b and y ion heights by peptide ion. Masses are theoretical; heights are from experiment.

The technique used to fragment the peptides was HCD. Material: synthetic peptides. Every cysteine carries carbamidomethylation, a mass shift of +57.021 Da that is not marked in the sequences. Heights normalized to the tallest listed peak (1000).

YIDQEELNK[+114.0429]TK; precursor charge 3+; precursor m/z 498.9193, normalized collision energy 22
147.113: 60 <y1>
248.160: 180 <y2>
277.155: 230 <b2>
302.674: 40 <y4^2+>
359.216: 140 <y5^2+>
392.182: 50 <b3>
423.738: 20 <y6^2+>
490.298: 300 <y3>
520.240: 70 <b4>
552.288: 50 <y8^2+>
604.341: 660 <y4>
609.802: 1000 <y9^2+>
624.299: 50 <b9^2+>
649.283: 210 <b5>
666.344: 250 <y10^2+>
717.425: 310 <y5>
778.325: 440 <b6>
846.468: 100 <y6>
891.409: 60 <b7>
975.511: 100 <y7>

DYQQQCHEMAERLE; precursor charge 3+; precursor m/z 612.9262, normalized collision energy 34
148.060: 1000 <y1>
261.145: 227 <y2>
279.098: 545 <b2>
407.156: 167 <b3>
417.246: 394 <y3>
507.737: 561 <y8^2+>
535.215: 45 <b4>
546.288: 394 <y4>
587.753: 485 <y9^2+>
617.325: 803 <y5>
651.782: 167 <y10^2+>
715.811: 182 <y11^2+>
748.366: 864 <y6>
779.840: 197 <y12^2+>
877.408: 636 <y7>
1014.467: 364 <y8>
1174.498: 197 <y9>
1302.557: 45 <y10>

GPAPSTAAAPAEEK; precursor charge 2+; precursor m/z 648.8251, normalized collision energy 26
147.113: 10 <y1>
155.081: 150 <b2>
226.119: 210 <b3>
276.155: 40 <y2>
323.171: 30 <b4>
410.203: 20 <b5>
511.251: 30 <b6>
536.269: 1000 <y11^2+>
571.788: 70 <y12^2+>
573.288: 120 <y5>
582.288: 30 <b7>
620.314: 20 <y13^2+>
644.325: 70 <y6>
653.325: 20 <b8>
715.362: 90 <y7>
724.362: 30 <b9>
786.399: 70 <y8>
887.447: 50 <y9>
974.479: 50 <y10>
1021.495: 10 <b12>
1071.532: 190 <y11>
1142.569: 50 <y12>

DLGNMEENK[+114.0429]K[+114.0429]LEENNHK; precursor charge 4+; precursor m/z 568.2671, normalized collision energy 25
147.113: 30 <y1>
229.118: 190 <b2>
286.140: 20 <b3>
442.217: 20 <y7^2+>
512.258: 30 <y4>
563.286: 130 <y8^2+>
580.615: 30 <y12^3+>
624.295: 170 <y13^3+>
624.951: 50 <b14^3+>
641.300: 50 <y5>
662.310: 130 <y14^3+>
662.966: 80 <b15^3+>
681.317: 1000 <y15^3+>
684.355: 20 <y9^2+>
719.011: 20 <y16^3+>
741.376: 70 <y10^2+>
770.343: 90 <y6>
805.898: 80 <y11^2+>
870.419: 170 <y12^2+>
883.427: 60 <y7>
935.939: 120 <y13^2+>
936.923: 60 <b14^2+>

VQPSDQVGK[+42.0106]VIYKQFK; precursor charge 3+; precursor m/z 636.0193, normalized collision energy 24
228.134: 130 <b2>
576.842: 10 <y9^2+>
597.330: 20 <b11^2+>
690.406: 10 <y11^2+>
747.919: 10 <y12^2+>
791.435: 20 <y13^2+>
839.962: 1000 <y14^2+>
1152.678: 10 <y9>

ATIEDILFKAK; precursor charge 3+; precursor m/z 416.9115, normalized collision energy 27
147.113: 100 <y1>
173.092: 550 <b2>
218.150: 190 <y2>
247.160: 30 <y4^2+>
286.176: 20 <b3>
303.702: 80 <y5^2+>
346.245: 260 <y3>
360.244: 110 <y6^2+>
415.219: 20 <b4>
417.758: 160 <y7^2+>
482.279: 750 <y8^2+>
493.313: 910 <y4>
530.246: 80 <b5>
538.821: 1000 <y9^2+>
551.811: 20 <b10^2+>
589.345: 310 <y10^2+>
606.397: 770 <y5>
643.330: 10 <b6>
719.481: 250 <y6>
834.508: 780 <y7>
963.551: 640 <y8>

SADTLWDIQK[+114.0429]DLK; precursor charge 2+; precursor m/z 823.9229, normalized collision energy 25
147.113: 80 <y1>
159.076: 50 <b2>
260.197: 110 <y2>
274.103: 110 <b3>
375.151: 280 <b4>
375.224: 110 <y3>
488.235: 290 <b5>
580.309: 80 <y8^2+>
617.362: 130 <y4>
636.851: 50 <y9^2+>
674.314: 110 <b6>
687.375: 70 <y10^2+>
744.888: 100 <y11^2+>
745.420: 290 <y5>
789.341: 90 <b7>
858.504: 190 <y6>
902.425: 40 <b8>
973.531: 650 <y7>
1030.484: 30 <b9>
1159.611: 1000 <y8>
1272.695: 180 <y9>
1373.742: 40 <y10>
1387.649: 40 <b11>
1488.769: 20 <y11>
1500.733: 30 <b12>

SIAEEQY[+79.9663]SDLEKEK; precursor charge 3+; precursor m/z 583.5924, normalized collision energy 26
147.113: 20 <y1>
201.123: 130 <b2>
272.160: 20 <b3>
404.250: 20 <y3>
533.293: 20 <y4>
610.266: 30 <y9^2+>
646.377: 20 <y5>
674.787: 60 <y10^2+>
739.308: 100 <y11^2+>
774.827: 1000 <y12^2+>
848.436: 20 <y7>
1091.466: 20 <y8>
1219.524: 10 <y9>